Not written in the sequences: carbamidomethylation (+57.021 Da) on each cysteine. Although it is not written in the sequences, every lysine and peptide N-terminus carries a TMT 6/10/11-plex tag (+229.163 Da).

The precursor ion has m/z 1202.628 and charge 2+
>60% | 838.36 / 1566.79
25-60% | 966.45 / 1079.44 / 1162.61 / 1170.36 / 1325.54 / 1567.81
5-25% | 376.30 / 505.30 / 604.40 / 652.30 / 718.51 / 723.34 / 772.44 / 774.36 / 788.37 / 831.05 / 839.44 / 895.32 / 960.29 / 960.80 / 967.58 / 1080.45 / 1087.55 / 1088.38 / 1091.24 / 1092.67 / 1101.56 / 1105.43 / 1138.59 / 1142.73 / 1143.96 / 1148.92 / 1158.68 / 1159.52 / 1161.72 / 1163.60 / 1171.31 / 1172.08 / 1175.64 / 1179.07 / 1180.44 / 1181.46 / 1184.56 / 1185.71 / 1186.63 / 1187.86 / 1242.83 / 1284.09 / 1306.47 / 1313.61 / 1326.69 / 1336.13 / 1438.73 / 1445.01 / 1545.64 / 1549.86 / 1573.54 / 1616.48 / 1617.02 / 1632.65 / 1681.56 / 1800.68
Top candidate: SFSTADGAIYAMEINVEK
Confidence: 99%
PTMs: only the fixed ones
Molecular formula: C101[13C]8H172N22[15N]2O34S
Calculated monoisotopic mass: 2403.2398 Da
Matched intensity: 55%
From protein: Isoform 7 of PALM2-AKAP2 fusion protein (Pakap, O54931-7)
Observed mass: 2403.241 Da
Residues the ladder does not order: S1-T4
Peak labels:
376.30,y1 +K
505.30,y2 +E
604.40,y3 +V
718.51,y4 +N
960.29,y6 +EI
1162.61,y8 +AM
1325.54,y9 +Y
1438.73,y10 +I
1566.79,y12 +GA
652.30,b4
723.34,b5 +A
838.36,b6 +D
895.32,b7 +G
966.45,b8 +A
1079.44,b9 +I
1313.61,b11 +YA
1573.54,b13 +ME
1800.68,b15 +IN
1549.86,y12-NH3
839.44,b6 iso1
967.58,b8 iso1
1080.45,b9 iso1
1163.60,y8 iso1
1326.69,y9 iso1
1567.81,y12 iso1

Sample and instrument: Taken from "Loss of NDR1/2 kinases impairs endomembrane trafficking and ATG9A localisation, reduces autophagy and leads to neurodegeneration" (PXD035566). The sample comes from Mus musculus. Conditions of this sample: strain: C57BL/6J background; material: hippocampus; time: postnatal day 20; extract: total proteome (phospho-enrichment flow-through), high-pH reversed-phase fraction; tmt mix: 5 control and 5 Ndr1/2 double knockout hippocampi; fraction: high-pH fraction 4. Enzyme used for proteolysis: trypsin. Spectra were recorded on Orbitrap Eclipse using CID fragmentation. Fragment m/z values are accurate only to about 0.5.